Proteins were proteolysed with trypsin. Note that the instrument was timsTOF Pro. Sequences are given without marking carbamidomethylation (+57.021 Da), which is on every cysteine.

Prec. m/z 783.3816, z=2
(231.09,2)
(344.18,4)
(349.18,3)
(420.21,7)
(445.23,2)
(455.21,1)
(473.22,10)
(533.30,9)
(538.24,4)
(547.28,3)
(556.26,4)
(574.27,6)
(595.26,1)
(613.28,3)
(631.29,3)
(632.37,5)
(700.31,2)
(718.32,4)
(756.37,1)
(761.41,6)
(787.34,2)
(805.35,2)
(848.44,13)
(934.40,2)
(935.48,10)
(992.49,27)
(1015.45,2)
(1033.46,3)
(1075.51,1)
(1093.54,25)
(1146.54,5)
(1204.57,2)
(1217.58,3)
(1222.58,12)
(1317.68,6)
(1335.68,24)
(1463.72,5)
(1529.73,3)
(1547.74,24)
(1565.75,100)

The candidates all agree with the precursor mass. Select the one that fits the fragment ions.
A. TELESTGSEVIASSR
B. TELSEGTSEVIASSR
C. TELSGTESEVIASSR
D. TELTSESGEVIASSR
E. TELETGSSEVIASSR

The answer is E, TELETGSSEVIASSR. Matched fragment ions of the b and y series: 19 for A, 16 for B, 16 for C, 15 for D and 23 for E.

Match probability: 99%
Assignments: b2 231.09 | b3 344.18 | y3 349.18 | y4 420.21 | a4 445.23 | b4-H2O 455.21 | b4 473.22 | y5 533.30 | y11^2 547.28 | b5-H2O 556.26 | b5 574.27 | b6-H2O 613.28 | b6 631.29 | y6 632.37 | b7-H2O 700.31 | b7 718.32 | y7 761.41 | b8-H2O 787.34 | b8 805.35 | y8 848.44 | b9 934.40 | y9 935.48 | y10 992.49 | b10-H2O 1015.45 | b10 1033.46 | y11-H2O 1075.51 | y11 1093.54 | b11 1146.54 | y12-H2O 1204.57 | b12 1217.58 | y12 1222.58 | y13-H2O 1317.68 | y13 1335.68 | prec 1565.75